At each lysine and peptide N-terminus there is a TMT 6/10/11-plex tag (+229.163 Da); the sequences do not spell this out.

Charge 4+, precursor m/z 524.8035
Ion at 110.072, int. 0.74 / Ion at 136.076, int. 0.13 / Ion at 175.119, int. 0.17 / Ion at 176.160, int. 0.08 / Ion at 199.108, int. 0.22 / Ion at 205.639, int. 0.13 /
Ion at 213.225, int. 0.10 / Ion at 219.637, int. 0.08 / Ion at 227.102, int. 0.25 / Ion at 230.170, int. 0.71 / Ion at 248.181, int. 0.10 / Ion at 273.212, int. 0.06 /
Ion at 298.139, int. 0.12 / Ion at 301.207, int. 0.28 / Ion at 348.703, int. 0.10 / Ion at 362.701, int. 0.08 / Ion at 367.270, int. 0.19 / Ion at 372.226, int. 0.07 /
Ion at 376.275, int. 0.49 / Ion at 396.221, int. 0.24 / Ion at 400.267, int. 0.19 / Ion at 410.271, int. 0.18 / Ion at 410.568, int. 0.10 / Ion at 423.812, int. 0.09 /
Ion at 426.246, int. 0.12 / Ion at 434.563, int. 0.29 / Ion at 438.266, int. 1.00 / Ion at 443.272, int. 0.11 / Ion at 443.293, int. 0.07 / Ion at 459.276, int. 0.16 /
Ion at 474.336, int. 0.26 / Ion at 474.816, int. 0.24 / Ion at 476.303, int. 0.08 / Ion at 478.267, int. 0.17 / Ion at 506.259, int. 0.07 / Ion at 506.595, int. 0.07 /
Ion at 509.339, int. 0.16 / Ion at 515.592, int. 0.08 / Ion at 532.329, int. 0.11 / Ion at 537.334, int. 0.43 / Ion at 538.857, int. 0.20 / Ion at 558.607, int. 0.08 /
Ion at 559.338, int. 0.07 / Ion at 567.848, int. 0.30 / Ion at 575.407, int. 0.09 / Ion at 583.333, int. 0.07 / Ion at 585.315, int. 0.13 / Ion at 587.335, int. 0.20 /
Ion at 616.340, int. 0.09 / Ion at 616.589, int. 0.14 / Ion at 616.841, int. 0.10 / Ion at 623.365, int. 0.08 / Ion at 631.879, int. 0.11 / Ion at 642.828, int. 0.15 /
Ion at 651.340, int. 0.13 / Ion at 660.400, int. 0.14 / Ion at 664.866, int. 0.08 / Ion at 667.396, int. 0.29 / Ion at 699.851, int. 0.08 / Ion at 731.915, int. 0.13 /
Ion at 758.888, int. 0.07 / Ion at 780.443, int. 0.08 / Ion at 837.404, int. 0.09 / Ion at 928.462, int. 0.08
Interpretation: AHVPEAQADSQKK (very strong, 99%)
Mods: only the fixed ones
Precursor error: -6.9 ppm
Backbone bonds with an ion: 11 of 12
Protein: Smoothelin like 1 (SMTNL1, F6R563)
Position in protein: 201-213
Species: Equus caballus
Observed mass: 2095.185 Da
Annotated peaks: 438.266 = b2, 110.072 = H immonium, 230.170 = cleaved tag, 376.275 = y1, 537.334 = b3, 567.848 = y6++, 667.396 = y8++, 301.207 = b1, 227.102 = int(PE), 474.816 = y4++, 199.108 = int(PE-CO), 367.270 = y2++, 410.271 = a2, 509.339 = a3, 731.915 = y9++, 298.139 = int(PEA), 532.329 = y5++, 631.879 = y7++, 219.637 = b2++, 623.365 = y7-NH3++, 780.443 = y10++, 559.338 = y6-NH3++, 273.212 = a1

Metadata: The specimen is from Equus caballus. The sample: strain: Warmblood; material: gluteus medius muscle; mixed groups: myofibrillar myopathy and control horses in one TMT10 set; extract: RIPA buffer protein extract, tryptic peptides. The digest was prepared with trypsin. These spectra were measured on Q Exactive HF.